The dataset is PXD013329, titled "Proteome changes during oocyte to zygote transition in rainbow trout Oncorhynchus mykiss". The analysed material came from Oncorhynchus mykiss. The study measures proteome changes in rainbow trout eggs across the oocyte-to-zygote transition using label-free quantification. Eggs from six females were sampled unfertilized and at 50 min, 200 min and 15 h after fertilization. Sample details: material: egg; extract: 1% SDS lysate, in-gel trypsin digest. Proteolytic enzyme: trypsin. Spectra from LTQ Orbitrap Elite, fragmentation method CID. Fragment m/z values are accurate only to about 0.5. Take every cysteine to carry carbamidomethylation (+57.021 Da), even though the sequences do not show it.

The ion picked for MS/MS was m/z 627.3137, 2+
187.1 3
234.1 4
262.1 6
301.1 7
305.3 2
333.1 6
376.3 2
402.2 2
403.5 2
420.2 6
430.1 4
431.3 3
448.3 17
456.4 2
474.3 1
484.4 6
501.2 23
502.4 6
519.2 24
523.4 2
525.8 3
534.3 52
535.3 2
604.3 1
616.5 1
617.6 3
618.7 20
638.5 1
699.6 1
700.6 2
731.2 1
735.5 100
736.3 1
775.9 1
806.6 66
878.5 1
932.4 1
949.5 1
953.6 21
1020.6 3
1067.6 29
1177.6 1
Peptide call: SVNFAPDFAASK
Est. probability: 99%
Other contenders: none in contention
Modified residues: none | Elemental formula: C57H84N14O18 | Mass error: +3.2 ppm | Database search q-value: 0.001 | Precursor neutral mass: 1252.613 Da | Peptide ends: one end was not made by the enzyme | Order not shown by the fragments: S1-V2, P6-D7, S11-K12
Identified fragments: 187.1: b2+, 234.1: y2+, 301.1: b3+, 305.3: y3+, 376.3: y4+, 448.3: b4+, 501.2: b5-H2O+, 519.2: b5+, 523.4: y5+, 534.3: y10++, 618.7: p-H2O++, 735.5: y7+, 736.3: y7+ M+1, 806.6: y8+, 878.5: b8+, 949.5: b9+, 953.6: y9+, 1020.6: b10+, 1067.6: y10+